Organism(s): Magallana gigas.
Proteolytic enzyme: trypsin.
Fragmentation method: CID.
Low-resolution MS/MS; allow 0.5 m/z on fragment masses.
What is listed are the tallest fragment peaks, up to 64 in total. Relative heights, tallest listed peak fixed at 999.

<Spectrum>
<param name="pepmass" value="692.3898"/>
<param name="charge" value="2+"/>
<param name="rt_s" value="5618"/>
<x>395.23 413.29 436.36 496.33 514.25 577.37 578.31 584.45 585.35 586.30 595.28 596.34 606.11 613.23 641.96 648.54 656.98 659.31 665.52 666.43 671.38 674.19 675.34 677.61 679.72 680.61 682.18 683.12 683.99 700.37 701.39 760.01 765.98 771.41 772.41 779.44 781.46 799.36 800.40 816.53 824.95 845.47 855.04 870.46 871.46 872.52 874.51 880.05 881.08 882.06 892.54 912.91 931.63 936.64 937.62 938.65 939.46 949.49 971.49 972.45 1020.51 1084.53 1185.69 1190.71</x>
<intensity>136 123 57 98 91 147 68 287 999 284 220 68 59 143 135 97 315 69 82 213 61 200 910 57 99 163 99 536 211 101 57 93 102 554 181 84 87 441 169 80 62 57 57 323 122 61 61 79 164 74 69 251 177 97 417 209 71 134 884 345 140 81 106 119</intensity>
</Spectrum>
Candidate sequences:
1) TPTITVADPDLLK	99%
Monoisotopic mass: 1382.7657 Da
Error: -0.5 ppm
Share of listed intensity explained: 53%
Bonds covered: 8 of 12
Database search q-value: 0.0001
Precursor neutral mass: 1382.765 Da
Order taken from the database: P9-K13
Ions assigned: 585.35 -> y5 | 700.37 -> y6 | 771.41 -> y7 | 870.46 -> y8 | 971.49 -> y9 | 1084.53 -> y10 | 1185.69 -> y11 | 641.96 -> y12++ | 413.29 -> b4 | 514.25 -> b5 | 613.23 -> b6 | 799.36 -> b8 | 395.23 -> b4-H2O | 496.33 -> b5-H2O | 595.28 -> b6-H2O | 666.43 -> b7-H2O | 781.46 -> b8-H2O | 683.12 -> p-H2O++ | 586.30 -> y5 isotope | 701.39 -> y6 isotope | 772.41 -> y7 isotope | 800.40 -> b8 isotope | 871.46 -> y8 isotope | 972.45 -> y9 isotope